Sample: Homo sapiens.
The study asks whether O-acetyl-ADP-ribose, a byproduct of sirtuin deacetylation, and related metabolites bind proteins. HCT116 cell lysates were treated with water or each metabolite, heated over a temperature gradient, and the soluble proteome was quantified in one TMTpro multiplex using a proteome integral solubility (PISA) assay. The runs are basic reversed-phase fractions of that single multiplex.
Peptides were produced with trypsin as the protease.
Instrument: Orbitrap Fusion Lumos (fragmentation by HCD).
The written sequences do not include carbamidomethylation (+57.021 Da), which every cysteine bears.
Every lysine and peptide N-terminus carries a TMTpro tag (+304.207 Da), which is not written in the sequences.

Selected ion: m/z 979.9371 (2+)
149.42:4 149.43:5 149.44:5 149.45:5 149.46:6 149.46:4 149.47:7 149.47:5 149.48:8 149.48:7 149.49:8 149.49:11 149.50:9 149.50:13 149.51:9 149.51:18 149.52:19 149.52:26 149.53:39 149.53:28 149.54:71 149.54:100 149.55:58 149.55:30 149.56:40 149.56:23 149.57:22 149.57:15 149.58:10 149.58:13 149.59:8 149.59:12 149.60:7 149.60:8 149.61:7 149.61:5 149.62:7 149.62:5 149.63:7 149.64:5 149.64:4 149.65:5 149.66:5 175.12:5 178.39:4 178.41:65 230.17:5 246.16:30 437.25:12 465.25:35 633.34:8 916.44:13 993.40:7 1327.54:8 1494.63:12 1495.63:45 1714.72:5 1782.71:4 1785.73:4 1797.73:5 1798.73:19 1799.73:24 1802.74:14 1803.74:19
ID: CPAGFEGATCENDAR, 0.90
Monoisotopic mass: 1957.8583 Da; Precursor error: +0.7 ppm; Intensity explained: 10%; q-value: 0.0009; Protein: Neurogenic locus notch homolog protein 1 (NOTCH1, P46531); Species: Homo sapiens; Measured neutral mass: 1957.860 Da; Stretches of unproven order: P2-A3, G4-E6, G7-D13
Peak annotations:
175.12,y1+
246.16,y2+
437.25,a1+
465.25,b1+
633.34,b3+
993.40,y9+
1494.63,y14+